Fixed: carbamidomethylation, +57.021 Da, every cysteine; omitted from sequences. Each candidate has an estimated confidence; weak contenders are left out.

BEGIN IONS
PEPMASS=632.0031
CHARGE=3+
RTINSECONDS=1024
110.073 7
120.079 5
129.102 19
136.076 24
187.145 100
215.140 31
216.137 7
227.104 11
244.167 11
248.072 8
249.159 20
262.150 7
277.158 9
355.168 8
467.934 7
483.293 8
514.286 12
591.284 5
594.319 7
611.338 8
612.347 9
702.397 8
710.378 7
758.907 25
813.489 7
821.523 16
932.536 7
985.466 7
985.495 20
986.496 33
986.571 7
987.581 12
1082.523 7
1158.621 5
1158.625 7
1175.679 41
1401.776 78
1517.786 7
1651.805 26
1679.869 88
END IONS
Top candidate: TIYDPEPEQPKIPAAPK, probability 0.90
Modifications: none | Formula: C87H136N20O27 | Theoretical neutral mass: 1892.9884 Da | Precursor error: -0.5 ppm | Cleavages seen: 7 of 16
Fragment matches: y1-H2O = 129.102, imm(Y) = 136.076, a2 = 187.145, b2 = 215.140, internal PE = 227.104, y2 = 244.167, y5 = 483.293, y14^2+ = 758.907, y8 = 821.523, y11 = 1175.679, y13 = 1401.776, y15 = 1679.869

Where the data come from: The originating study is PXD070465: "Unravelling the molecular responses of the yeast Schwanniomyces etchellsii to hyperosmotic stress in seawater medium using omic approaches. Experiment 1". The sample: organism: Schwanniomyces etchellsii; strain: CECT 11406; material: yeast cells. Proteolysis: trypsin. Instrument | TripleTOF 6600+.